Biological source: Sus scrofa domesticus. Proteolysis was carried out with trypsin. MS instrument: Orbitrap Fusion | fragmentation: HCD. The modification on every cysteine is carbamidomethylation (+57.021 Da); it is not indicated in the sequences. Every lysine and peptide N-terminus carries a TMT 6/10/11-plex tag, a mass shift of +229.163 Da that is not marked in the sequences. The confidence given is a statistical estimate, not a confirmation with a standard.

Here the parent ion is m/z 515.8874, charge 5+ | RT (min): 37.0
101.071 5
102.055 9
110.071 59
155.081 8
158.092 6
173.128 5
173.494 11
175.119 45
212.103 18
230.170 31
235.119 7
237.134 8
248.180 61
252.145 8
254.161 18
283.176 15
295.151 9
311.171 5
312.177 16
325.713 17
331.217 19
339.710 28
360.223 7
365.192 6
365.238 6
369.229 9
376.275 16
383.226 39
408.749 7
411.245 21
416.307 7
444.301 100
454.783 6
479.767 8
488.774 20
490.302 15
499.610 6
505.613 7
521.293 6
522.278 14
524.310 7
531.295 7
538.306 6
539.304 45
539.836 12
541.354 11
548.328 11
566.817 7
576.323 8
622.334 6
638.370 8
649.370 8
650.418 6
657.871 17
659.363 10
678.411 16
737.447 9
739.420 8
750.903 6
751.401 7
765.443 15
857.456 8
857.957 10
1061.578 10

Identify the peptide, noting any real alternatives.
TLPHSPGGVGEPRPPQTVQVHR
Certainty: very high

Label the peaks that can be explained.
imm Q = 101.071; imm E = 102.055; imm H = 110.071; internal-PG = 155.081; y1-NH3 = 158.092; y1 = 175.119; internal-PGG = 212.103; whole tag = 230.170; internal-PH = 235.119; internal-VH = 237.134; internal-PR = 254.161; y2-NH3 = 295.151; internal-PGGV = 311.171; y2 = 312.177; b1 = 331.217; b4 2+ = 339.710; internal-QVH = 365.192; b5 2+ = 383.226; y3 = 411.245; a2 = 416.307; b2 = 444.301; b8-H2O 2+ = 479.767; b8 2+ = 488.774; b13 3+ = 505.613; y4-H2O = 521.293; y4-NH3 = 522.278; y9 2+ = 531.295; b9 2+ = 538.306; y4 = 539.304; b3 = 541.354; b10 2+ = 566.817; internal-PRPPQ = 576.323; b11-H2O 2+ = 622.334; y5 = 638.370; a4 = 650.418; y11 2+ = 657.871; b4 = 678.411; a5 = 737.447; y6 = 739.420; y13 2+ = 750.903; y13 2+ iso1 = 751.401; b5 = 765.443; y16 2+ = 857.456; y16 2+ iso1 = 857.957; y9 = 1061.578

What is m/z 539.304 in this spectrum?
The signal at m/z 539.304 corresponds to y4, namely the last 4 residues (QVHR), charge 1+.